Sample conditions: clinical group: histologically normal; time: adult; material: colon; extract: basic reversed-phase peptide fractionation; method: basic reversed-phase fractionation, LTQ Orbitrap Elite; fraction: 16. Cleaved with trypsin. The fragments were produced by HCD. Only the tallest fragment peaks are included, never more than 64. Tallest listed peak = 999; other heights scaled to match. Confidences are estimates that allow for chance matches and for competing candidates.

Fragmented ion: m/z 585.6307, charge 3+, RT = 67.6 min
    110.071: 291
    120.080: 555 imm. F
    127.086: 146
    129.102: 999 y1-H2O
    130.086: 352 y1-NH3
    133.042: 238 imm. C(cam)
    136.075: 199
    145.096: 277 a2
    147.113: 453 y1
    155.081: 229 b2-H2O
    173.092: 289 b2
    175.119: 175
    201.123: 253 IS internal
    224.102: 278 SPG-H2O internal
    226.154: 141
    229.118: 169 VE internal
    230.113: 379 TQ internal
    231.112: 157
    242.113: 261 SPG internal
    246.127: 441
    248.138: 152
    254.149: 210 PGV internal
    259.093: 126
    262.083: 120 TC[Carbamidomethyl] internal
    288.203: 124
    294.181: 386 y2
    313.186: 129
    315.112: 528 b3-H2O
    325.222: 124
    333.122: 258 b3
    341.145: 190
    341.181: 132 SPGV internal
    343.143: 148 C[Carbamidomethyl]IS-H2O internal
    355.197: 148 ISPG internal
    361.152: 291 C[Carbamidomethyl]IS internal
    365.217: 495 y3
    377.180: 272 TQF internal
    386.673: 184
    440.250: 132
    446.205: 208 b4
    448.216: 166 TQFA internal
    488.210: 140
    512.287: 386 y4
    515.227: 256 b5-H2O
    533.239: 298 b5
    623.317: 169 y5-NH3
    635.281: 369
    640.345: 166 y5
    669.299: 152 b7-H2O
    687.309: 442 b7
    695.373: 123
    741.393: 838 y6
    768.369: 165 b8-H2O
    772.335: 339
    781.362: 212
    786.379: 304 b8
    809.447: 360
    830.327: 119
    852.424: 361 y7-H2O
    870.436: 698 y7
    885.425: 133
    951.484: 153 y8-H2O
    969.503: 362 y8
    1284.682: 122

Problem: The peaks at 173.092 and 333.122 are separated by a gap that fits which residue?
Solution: The difference is 160.030, which corresponds to cysteine (C) with carbamidomethylation, residue mass 160.031.

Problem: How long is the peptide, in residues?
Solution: It has 16 residues.

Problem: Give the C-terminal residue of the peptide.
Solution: Lysine, written K.

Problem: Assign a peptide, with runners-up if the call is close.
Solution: ATC[Carbamidomethyl]ISPGVVETQFAFK
Assignment confidence: 99%
Next best: n/a

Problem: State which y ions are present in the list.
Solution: y1, y2, y3, y4, y5, y6, y7 and y8.

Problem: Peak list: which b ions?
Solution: b2, b3, b4, b5, b7 and b8.

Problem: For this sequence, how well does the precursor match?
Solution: Computed m/z 585.6309, giving -0.4 ppm error.

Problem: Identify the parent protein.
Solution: Dehydrogenase/reductase SDR family member 11 (DHRS11, Q6UWP2), residues 193 to 208.